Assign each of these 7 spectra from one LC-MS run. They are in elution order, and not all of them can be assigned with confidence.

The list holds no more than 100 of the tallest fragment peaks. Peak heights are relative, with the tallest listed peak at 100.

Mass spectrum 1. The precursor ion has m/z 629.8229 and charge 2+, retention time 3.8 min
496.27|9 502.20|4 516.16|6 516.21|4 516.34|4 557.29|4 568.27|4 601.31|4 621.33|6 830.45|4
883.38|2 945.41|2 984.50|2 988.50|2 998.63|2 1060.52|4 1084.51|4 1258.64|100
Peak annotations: y5 601.31, y7 830.45, y9 1060.52, b10 1084.51, prec 1258.64
Suggested sequence: TPETTKPQNSR 90%

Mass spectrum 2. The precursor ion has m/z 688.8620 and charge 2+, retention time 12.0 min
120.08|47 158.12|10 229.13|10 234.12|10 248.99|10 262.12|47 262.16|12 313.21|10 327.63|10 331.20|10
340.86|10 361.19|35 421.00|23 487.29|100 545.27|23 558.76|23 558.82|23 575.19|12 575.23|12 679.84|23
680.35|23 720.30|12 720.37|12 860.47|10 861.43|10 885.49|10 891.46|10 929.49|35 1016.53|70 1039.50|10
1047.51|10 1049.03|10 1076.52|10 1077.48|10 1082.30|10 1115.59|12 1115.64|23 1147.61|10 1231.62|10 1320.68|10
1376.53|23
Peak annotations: imm F 120.08, a2 234.12, b2 262.12, b3 361.19, y4 487.29, prec-NH3++ 680.35, y8 929.49, y9 1016.53, b10 1115.59
Suggested sequence: FNVSTNNIPKDK 90%

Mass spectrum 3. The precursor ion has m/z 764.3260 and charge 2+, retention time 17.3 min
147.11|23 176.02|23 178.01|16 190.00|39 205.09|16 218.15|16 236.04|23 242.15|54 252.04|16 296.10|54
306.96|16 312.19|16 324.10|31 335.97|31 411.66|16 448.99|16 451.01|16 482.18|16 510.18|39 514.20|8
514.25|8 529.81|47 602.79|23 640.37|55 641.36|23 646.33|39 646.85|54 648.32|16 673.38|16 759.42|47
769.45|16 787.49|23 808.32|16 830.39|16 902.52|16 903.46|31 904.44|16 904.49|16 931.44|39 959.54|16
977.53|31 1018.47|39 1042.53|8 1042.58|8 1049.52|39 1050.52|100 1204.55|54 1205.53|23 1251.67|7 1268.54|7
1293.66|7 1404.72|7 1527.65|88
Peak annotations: a2 296.10, b2 324.10, a3 482.18, b3 510.18, y9++ 602.79, b6-H2O 808.32, y6 830.39, y7 931.44, y8 1018.47, y9 1204.55, prec 1527.65
Suggested sequence: C(+57.02)YWSTQFENHR 90%

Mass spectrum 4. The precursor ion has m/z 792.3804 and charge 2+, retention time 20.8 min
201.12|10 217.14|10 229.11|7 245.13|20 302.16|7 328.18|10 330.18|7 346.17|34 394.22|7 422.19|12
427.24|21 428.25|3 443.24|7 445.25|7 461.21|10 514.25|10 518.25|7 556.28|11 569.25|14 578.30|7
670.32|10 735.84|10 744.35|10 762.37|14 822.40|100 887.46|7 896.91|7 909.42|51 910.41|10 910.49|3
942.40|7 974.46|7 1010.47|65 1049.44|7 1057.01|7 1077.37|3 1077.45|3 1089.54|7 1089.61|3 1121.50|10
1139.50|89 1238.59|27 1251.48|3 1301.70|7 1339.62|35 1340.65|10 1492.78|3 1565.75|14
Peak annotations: a2 217.14, b2 245.13, b3 346.17, y3 422.19, b4-H2O 427.24, b4 445.25, b5-H2O 556.28, y4 569.25, y12++ 670.32, y13++ 735.84, b7-H2O 744.35, b7 762.37, y7 822.40, y8 909.42, y9 1010.47, y10-H2O 1121.50, y10 1139.50, y11 1238.59, y12 1339.62
Suggested sequence: IMTVETSPGVFC(+57.02)SR 99%

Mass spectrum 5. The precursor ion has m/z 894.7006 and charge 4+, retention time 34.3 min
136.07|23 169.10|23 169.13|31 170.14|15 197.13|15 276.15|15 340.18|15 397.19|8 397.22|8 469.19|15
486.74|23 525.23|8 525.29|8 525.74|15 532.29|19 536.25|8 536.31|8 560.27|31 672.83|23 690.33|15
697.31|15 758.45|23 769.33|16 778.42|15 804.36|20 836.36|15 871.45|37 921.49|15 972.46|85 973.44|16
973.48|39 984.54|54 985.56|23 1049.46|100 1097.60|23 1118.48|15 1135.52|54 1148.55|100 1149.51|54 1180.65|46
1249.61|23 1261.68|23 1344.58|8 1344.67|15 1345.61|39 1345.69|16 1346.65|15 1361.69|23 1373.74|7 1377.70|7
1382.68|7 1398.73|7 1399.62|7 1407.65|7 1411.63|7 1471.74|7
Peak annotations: imm Y 136.07, y9++ 486.74, b9++ 525.23, PVPIE internal 536.31, PIEGY internal 560.27, b12++ 672.83, y6 690.33, y7 804.36, y9 972.46, b9 1049.46, y10-NH3 1118.48, y10 1135.52, b12 1344.67, y12 1361.69, b25-H2O++ 1377.70
Suggested sequence: LEHPENDVDVPVPIEGYPTILLYPANGEIDEK 60%; alternatively something unlisted 40%

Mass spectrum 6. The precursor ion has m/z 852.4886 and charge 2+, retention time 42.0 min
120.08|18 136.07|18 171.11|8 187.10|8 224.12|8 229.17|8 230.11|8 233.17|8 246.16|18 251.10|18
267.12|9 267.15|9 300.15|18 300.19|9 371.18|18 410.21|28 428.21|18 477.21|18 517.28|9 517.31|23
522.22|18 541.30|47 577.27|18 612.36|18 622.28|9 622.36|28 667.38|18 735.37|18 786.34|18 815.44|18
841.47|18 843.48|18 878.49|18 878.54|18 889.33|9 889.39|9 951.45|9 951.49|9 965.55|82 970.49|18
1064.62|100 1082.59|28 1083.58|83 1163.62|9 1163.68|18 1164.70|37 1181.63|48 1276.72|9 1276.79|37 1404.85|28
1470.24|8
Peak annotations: imm F 120.08, y2 246.16, b3 300.15, b5-H2O 410.21, b5 428.21, y5 517.31, b6 541.30, b7-H2O 622.36, prec-H2O++ 843.48, y9 965.55, y10 1064.62, y11 1163.68
Suggested sequence: PTTAGLVVSTFLGLTAR 90%

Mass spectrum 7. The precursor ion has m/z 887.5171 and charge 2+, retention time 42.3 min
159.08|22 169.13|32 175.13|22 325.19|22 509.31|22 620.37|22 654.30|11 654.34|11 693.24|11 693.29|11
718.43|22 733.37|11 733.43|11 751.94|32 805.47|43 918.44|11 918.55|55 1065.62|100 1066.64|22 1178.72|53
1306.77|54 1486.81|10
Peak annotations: PVQ internal 325.19, y6 718.43, y13++ 751.94, y7 805.47, y8 918.55, y9 1065.62, y10 1178.72, y11 1306.77
Suggested sequence: ASLPVQLFISPFISVR 90%

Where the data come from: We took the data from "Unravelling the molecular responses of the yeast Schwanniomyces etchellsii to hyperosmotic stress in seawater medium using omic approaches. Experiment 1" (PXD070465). Recorded for this sample: organism: Schwanniomyces etchellsii; strain: CECT 11406; material: yeast cells. Enzyme: trypsin. Spectrometer: TripleTOF 6600+.